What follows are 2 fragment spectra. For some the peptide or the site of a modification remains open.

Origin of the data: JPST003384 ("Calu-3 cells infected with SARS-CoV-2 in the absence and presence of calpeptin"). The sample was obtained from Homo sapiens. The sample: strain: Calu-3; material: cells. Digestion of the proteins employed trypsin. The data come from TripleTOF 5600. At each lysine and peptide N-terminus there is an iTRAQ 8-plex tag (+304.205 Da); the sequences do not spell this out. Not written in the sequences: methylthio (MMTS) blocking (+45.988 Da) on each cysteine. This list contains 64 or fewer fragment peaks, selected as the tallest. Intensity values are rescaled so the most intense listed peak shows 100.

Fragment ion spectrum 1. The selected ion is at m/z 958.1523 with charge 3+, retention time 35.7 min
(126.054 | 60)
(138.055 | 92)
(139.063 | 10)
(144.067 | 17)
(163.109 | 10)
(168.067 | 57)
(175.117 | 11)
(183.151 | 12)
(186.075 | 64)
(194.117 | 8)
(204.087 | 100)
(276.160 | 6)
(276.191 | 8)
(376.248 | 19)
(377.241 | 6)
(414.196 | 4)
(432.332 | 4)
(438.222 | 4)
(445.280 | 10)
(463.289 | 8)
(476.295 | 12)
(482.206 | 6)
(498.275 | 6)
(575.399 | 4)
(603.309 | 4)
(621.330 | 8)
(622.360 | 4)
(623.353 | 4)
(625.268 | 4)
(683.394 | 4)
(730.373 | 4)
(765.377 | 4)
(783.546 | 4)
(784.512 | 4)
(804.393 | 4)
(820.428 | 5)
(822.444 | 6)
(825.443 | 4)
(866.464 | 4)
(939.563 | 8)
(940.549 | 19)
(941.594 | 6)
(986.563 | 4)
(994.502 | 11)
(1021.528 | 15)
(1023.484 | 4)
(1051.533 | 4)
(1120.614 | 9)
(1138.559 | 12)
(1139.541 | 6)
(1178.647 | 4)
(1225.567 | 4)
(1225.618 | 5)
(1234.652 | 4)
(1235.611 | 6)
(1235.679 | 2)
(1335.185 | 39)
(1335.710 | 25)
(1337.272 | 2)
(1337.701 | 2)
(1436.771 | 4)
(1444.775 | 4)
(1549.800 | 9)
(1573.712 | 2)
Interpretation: unassigned
Observed mass: 2871.435 Da

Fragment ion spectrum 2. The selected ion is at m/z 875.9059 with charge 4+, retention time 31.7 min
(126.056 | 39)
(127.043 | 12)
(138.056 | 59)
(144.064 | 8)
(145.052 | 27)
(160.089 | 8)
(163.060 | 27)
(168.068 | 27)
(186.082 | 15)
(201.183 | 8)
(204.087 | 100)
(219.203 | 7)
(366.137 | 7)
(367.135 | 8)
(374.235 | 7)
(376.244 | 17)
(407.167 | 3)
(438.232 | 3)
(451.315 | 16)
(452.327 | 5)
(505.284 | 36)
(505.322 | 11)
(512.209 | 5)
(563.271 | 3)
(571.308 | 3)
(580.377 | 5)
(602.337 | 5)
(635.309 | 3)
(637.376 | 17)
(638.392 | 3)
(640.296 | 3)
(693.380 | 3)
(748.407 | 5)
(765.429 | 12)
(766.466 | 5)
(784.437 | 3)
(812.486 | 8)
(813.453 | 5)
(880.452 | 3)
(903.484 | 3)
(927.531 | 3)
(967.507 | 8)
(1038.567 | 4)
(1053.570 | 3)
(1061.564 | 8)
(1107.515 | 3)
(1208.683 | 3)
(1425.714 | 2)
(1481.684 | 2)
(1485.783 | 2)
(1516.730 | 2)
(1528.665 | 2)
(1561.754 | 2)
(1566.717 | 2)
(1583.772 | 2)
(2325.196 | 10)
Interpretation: AEPPLN[Glycan:HexNAc2Hex6]ASASDQGEK (confidence 90%)
Molecular formula: C128[13C]14H234N26[15N]2O72
Explained intensity: 57%
Bonds covered: 9 of 14
Source protein: Hypoxia up-regulated protein 1 (HYOU1, Q9Y4L1)
Residues: 926-940
Observed mass: 3499.594 Da
Ions assigned:
- HexNAc, 204.087
- HexNAc fragment, 138.056
- b2, 505.284
- HexNAc-2H2O, 168.068
- b1, 376.244
- y3, 637.376
- y1, 451.315
- y4, 765.429
- Y1, 2325.196
- HexNAc fragment, 144.064
- b5, 812.486
- y6, 967.507
- Y0^2, 1061.564
- HexHexNAc, 366.137
- b3, 602.337
- y4-NH3, 748.407
- y5, 880.452